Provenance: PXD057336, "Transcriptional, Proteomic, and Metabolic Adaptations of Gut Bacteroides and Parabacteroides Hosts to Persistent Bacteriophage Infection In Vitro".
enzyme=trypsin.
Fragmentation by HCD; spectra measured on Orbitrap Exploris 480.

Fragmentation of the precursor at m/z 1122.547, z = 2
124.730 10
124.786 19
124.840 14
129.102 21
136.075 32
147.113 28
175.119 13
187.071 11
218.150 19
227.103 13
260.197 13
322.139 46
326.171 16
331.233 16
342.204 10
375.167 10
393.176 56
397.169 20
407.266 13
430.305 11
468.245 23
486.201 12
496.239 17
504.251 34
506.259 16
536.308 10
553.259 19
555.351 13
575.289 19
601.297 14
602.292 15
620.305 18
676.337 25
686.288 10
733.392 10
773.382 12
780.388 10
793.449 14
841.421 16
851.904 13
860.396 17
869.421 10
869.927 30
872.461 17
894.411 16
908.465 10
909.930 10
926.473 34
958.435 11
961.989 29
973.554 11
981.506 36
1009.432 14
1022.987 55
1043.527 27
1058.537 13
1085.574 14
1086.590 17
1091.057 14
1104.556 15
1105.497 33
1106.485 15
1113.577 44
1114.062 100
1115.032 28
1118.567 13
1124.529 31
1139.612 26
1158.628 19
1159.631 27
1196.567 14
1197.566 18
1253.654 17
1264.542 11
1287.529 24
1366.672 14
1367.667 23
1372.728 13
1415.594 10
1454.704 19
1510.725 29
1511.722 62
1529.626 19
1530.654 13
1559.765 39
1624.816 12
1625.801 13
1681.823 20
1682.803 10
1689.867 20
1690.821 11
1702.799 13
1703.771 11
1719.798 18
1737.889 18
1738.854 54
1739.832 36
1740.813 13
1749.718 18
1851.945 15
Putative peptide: SAYALGGLGSGIC(cam)Q(deam)DKEEFLK
Confidence: high
Formula: C98H154N24O34S
Monoisotopic mass: 2243.0780 Da
Matched intensity: 38%
Backbone bonds with an ion: 16 of 20
Identified fragments:
* 129.102 = y1-H2O
* 136.075 = immonium Y
* 147.113 = y1
* 260.197 = y2
* 322.139 = b3
* 375.167 = b4-H2O
* 393.176 = b4
* 407.266 = y3
* 506.259 = b5
* 536.308 = y4
* 602.292 = b7-H2O
* 620.305 = b7
* 733.392 = b8
* 793.449 = y6
* 841.421 = y15²⁺
* 869.927 = y16²⁺
* 908.465 = y7
* 926.473 = y17²⁺
* 961.989 = y18²⁺
* 1043.527 = y19²⁺
* 1114.062 = prec-NH3²⁺
* 1197.566 = y9
* 1367.667 = y11
* 1454.704 = y12
* 1511.722 = y13
* 1624.816 = y14
* 1681.823 = y15
* 1690.821 = b17-H2O
* 1738.854 = y16
* 1851.945 = y17